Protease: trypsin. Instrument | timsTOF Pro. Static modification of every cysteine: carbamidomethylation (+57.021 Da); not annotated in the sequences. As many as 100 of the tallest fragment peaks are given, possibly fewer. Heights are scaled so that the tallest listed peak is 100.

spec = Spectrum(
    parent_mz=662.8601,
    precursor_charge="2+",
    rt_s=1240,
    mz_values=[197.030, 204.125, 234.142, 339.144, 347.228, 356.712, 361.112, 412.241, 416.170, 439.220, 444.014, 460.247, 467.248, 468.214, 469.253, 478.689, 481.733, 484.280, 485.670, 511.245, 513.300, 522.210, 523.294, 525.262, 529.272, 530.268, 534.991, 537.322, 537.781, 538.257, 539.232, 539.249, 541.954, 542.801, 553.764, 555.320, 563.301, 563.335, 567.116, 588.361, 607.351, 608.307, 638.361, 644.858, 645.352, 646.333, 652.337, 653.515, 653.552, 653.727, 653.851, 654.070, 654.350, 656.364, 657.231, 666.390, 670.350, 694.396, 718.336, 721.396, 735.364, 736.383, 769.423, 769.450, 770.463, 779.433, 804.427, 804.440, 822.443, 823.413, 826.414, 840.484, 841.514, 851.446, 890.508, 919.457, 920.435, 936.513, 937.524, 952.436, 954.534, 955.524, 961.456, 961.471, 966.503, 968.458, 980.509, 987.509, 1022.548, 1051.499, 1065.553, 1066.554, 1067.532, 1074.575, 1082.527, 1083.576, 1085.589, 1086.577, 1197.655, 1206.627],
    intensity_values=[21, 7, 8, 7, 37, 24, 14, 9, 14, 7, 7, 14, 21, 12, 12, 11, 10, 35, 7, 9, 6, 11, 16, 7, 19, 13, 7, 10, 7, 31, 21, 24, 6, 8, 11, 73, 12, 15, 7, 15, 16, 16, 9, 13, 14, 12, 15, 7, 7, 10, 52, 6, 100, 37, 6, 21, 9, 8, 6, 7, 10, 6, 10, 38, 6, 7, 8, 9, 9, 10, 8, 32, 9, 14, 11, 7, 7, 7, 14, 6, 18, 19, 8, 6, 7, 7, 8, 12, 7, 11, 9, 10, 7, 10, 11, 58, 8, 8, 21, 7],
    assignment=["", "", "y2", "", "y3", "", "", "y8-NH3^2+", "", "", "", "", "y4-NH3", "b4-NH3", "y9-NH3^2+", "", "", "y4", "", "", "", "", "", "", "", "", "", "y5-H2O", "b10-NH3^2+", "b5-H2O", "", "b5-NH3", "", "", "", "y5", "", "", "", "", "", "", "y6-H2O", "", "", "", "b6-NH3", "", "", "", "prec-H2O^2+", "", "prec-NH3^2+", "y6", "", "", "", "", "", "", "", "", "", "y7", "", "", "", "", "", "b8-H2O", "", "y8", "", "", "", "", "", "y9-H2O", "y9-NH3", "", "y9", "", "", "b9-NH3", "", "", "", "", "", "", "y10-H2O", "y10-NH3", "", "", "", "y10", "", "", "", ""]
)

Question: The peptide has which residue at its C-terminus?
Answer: K (lysine).

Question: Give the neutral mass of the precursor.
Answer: Taking the proton mass 1.00728 off the m/z and then multiplying by 2 gives 1323.706 Da.

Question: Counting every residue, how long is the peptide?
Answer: The peptide is 12 residues long.

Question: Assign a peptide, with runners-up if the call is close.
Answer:
  QLENALTAHLSK, secure

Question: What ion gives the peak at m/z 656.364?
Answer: Ion: y6. m/z: 656.364. Corresponds to the last 6 residues (TAHLSK), charge 1+.

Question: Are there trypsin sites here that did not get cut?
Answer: None were missed.

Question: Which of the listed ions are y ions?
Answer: y2, y3, y4, y5, y6, y7, y8, y9 and y10.

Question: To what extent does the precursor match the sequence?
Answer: The calculated m/z equals 662.8646; accordingly, the error equals -6.8 ppm.